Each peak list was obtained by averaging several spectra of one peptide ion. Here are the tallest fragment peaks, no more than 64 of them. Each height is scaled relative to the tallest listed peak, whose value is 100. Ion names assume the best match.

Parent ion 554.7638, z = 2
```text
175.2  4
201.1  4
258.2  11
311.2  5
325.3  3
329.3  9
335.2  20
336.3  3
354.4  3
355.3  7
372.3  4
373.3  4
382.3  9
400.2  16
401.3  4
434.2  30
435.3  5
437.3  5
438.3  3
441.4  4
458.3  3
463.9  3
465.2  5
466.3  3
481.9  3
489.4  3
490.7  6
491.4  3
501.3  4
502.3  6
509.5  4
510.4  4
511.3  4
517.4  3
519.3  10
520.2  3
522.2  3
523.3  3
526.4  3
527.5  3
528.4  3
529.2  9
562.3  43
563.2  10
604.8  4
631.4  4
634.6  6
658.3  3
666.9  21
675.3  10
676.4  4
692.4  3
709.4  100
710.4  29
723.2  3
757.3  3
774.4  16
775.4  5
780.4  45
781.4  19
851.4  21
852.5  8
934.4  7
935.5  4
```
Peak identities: {"709.4": "y5", "780.4": "y6", "562.3": "y4", "434.2": "y3", "710.4": "y5 iso1", "851.4": "y7", "335.2": "y2", "781.4": "y6 iso1", "400.2": "b5", "774.4": "b8", "258.2": "b3", "563.2": "y4 iso1", "675.3": "b7", "519.3": "y9 2+ or a6", "329.3": "b4", "529.2": "b6-H2O", "852.5": "y7 iso1", "934.4": "b9", "435.3": "y3 iso1", "775.4": "b8 iso1", "311.2": "b4-H2O", "401.3": "b5 iso1", "175.2": "y1", "935.5": "b9 iso1", "676.4": "b7 iso1", "658.3": "b7-NH3", "692.4": "y5-NH3", "757.3": "b8-NH3"}
Suggested sequence: AGEAAFQVC(+57.02)R (high, 99%)
Modifications: carbamidomethylation on C9
Molecular formula: C46H73N15O15S
Calculated monoisotopic mass: 1107.5131 Da
Intensity explained: 74%
Cleavages seen: 7 of 9

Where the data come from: Sample species: Escherichia coli. Fragmentation type: CID. Expect fragment mass errors of up to 0.5 m/z.